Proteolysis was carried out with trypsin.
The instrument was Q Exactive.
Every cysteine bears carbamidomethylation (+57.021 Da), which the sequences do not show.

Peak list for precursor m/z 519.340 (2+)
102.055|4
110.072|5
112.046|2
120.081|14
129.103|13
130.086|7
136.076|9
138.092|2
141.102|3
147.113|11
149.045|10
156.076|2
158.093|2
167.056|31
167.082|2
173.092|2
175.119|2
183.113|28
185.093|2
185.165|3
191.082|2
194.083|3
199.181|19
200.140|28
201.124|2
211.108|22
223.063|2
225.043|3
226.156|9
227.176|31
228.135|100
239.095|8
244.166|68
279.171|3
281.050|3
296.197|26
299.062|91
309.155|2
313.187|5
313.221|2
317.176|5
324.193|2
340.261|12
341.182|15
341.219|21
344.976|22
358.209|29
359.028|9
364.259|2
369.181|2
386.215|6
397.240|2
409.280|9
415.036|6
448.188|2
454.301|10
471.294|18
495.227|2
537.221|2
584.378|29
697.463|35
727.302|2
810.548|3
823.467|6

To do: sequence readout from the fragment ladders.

Converting the precursor at m/z 519.340 (2+) to neutral mass gives 1036.665 Da.

We read the y series from the C-terminus, starting from water plus a proton (19.018):
y1 147.113: +128.095 = K
y2 244.166: +97.053 = P
y3 358.209: +114.043 = N
y4 471.294: +113.085 = L/I
y5 584.378: +113.084 = L/I
y6 697.463: +113.085 = L/I
y7 810.548: +113.085 = L/I
From the last y ion to the intact peptide (MH+): 227.12 = a gap that fits A + R, or L/I + N, or Q + V (order open)

b ladder, starting at 1.007 for a proton, read from the N-terminus:
b2 228.135: +227.128 = a gap that fits A + R, or L/I + N, or Q + V (order open)
b3 341.219: +113.084 = L/I
b4 454.301: +113.082 = L/I

So far the sequence reads [227.128]LLLLNPK, with masses in place of the unread parts. Read L as L or I.

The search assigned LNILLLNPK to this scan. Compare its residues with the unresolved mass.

LN weighs 227.127, for the gap of 227.128.
Whole peptide: calculated 1036.664 Da, measured 1036.665.

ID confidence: almost certain
Explained peaks: y1 = 147.113; y2 = 244.166; y3 = 358.209; y4 = 471.294; y5 = 584.378; y6 = 697.463; y7 = 810.548; b2 = 228.135; b3 = 341.219; b4 = 454.301; y1-H2O = 129.103; y1-NH3 = 130.086; y2-H2O = 226.156; y3-NH3 = 341.182; b2-NH3 = 211.108; b3-NH3 = 324.193; a2 = 200.140; a3 = 313.221; IL-CO internal = 199.181; IL internal = 227.176; ILL internal = 340.261